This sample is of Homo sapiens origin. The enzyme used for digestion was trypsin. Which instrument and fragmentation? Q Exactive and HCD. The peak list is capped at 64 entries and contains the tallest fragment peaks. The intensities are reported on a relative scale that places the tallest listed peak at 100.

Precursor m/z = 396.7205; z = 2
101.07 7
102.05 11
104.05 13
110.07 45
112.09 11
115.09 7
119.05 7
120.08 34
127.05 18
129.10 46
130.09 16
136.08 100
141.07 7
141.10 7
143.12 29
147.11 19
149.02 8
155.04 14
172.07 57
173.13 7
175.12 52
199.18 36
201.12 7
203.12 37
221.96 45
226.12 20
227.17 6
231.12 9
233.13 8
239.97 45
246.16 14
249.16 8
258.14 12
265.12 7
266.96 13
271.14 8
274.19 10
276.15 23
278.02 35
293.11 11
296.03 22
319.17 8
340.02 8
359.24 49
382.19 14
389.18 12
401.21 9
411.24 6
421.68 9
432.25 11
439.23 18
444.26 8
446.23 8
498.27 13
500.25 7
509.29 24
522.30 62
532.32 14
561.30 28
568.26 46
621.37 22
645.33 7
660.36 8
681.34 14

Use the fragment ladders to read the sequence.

For precursor m/z 396.7205 and charge 2+: neutral mass 791.426 Da.

Here is the y series, read from the C-terminus and starting from water plus a proton (19.018):
y1 175.12: +156.10 = R
y2 246.16: +71.04 = A
y3 359.24: +113.08 = L/I
y4 522.30: +163.06 = Y
y5 621.37: +99.07 = V
Taking the last y ion from MH+ leaves 171.06 = a gap (could be G + N, in either order)

b series from the N-terminal end, starting value H+ (1.007):
b2 172.07: +171.06 = a gap (could be G + N, in either order)
b3 271.14: +99.07 = V

Partial sequence: <171.06>VYLAR. Any L could be I.

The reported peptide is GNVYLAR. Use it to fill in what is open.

GN accounts for the 171.06 gap (calc. 171.064).
Total: 791.429 Da calculated, 791.426 Da from the precursor.

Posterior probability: 98%
Labelled peaks: 112.09: Imm-R-NH3, 136.08: Imm-Y, 155.04: b2-NH3, 172.07: b2, 175.12: y1, 246.16: y2, 271.14: b3, 359.24: y3, 522.30: y4, 621.37: y5